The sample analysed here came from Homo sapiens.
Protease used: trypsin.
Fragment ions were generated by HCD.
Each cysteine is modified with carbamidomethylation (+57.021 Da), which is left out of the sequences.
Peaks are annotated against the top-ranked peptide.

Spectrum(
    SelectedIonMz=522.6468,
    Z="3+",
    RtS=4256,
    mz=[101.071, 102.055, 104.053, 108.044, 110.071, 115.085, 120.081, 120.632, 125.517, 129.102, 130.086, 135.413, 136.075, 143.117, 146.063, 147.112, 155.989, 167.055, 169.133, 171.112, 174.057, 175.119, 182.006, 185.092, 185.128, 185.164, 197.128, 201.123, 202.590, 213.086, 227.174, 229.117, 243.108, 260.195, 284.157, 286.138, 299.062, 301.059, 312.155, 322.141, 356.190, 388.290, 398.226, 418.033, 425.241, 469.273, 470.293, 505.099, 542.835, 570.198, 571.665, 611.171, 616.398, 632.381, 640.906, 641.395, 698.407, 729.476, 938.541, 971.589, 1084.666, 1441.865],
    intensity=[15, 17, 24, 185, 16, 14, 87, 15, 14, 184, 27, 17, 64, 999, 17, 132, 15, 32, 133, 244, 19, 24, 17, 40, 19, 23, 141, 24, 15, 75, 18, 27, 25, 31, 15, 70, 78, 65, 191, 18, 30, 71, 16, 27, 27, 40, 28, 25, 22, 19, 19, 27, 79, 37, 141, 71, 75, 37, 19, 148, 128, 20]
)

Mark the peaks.
147.11 [y1+ +K]; 260.20 [y2+ +L]; 388.29 [y3+ +K]; 616.40 [y5+ +ID]; 729.48 [y6+ +I]; 971.59 [y8+ +NQ]; 1084.67 [y9+ +I]; 542.84 [y9++]; 640.91 [y11++ +PV]; 698.41 [y12++ +D]; 171.11 [b2+ +GI]; 286.14 [b3+ +D]; 129.10 [y1-H2O+]; 130.09 [y1-NH3+]; 632.38 [y11-NH3++]; 143.12 [a2+]; 169.13 [internal PV-CO]; 185.09 [internal DP-CO]; 197.13 [internal PV]; 201.12 [internal ID-CO]; 213.09 [internal DP]; 227.17 [internal II]; 229.12 [internal ID]; 243.11 [internal NQ]; 312.16 [internal DPV]; 356.19 [internal INQ]; 469.27 [internal INQI]; 470.29 [internal IIDK]; 101.07 [Q immonium]

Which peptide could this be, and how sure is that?
GIDPVINQIIDKLK
Confidence in the match: confident, 99%
Not ruled out: nothing close

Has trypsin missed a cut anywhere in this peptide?
Cleavage was missed after K12, for a total of 1.